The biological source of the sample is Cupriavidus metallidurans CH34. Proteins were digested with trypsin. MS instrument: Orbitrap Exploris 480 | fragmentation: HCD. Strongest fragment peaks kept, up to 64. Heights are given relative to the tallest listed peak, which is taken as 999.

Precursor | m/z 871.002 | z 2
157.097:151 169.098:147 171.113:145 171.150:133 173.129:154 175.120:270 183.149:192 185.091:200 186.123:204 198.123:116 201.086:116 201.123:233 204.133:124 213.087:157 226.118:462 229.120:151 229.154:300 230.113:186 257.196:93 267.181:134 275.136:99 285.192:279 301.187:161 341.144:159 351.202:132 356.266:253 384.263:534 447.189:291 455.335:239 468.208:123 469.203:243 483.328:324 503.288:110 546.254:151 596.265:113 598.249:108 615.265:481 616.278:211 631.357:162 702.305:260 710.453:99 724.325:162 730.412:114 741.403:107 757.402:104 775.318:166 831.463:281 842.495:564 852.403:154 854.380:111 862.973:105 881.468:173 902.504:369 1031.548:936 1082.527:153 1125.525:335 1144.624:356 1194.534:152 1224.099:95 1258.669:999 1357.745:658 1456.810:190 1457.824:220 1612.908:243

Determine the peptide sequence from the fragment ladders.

Converting the precursor at m/z 871.002 (2+) to neutral mass gives 1739.989 Da.

y series | from C-terminus | start H2O + H+ (19.018):
y1 175.120: +156.102 = R
y(n) 503.288: +328.168 = a stretch of undetermined residues
y(n) 631.357: +128.069 = Q
y(n) 730.412: +99.055 = V
y(n) 831.463: +101.051 = T
y(n) 902.504: +71.041 = A
y(n) 1031.548: +129.044 = E
y(n) 1144.624: +113.076 = L/I
y(n) 1258.669: +114.045 = N
y(n) 1357.745: +99.076 = V
y(n) 1456.810: +99.065 = V
y(n) 1612.908: +156.098 = perhaps R, or G + V (order unknown)
From the last y ion to the intact peptide (MH+): 128.09 = K

The b series goes from the N-terminus, and its starting value is a proton (1.007):
b2 186.123: +185.116 = perhaps G + K (order unknown)
b3 285.192: +99.069 = V
b4 384.263: +99.071 = V
b5 483.328: +99.065 = V
b7 710.453: +227.125 = perhaps A + R, or L/I + N, or Q + V (order unknown)

Joining the ladders at b 186.123 and y 1612.908: 57.03 = G

That gives KGVVVNLEATVQ[gap 328.168]R; these steps do not settle the rest. Each L may be isoleucine.

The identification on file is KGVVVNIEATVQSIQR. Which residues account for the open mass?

The gap of 328.168 is SIQ, calculated 328.175.
Calculated mass 1739.989 Da; observed 1739.989 Da.

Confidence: near certain, 99%
Assignments:
* 157.097 = internal-GV
* 169.098 = b(2)-NH3
* 173.129 = internal-TV-CO
* 175.120 = y(1)
* 186.123 = b(2)
* 201.086 = internal-EA
* 201.123 = internal-TV
* 257.196 = a(3)
* 267.181 = b(3)-H2O
* 285.192 = b(3)
* 356.266 = a(4)
* 384.263 = b(4)
* 455.335 = a(5)
* 483.328 = b(5)
* 503.288 = y(4)
* 631.357 = y(5)
* 710.453 = b(7)
* 730.412 = y(6)
* 831.463 = y(7)
* 902.504 = y(8)
* 1031.548 = y(9)
* 1144.624 = y(10)
* 1258.669 = y(11)
* 1357.745 = y(12)
* 1456.810 = y(13)
* 1457.824 = y(13)+i
* 1612.908 = y(15)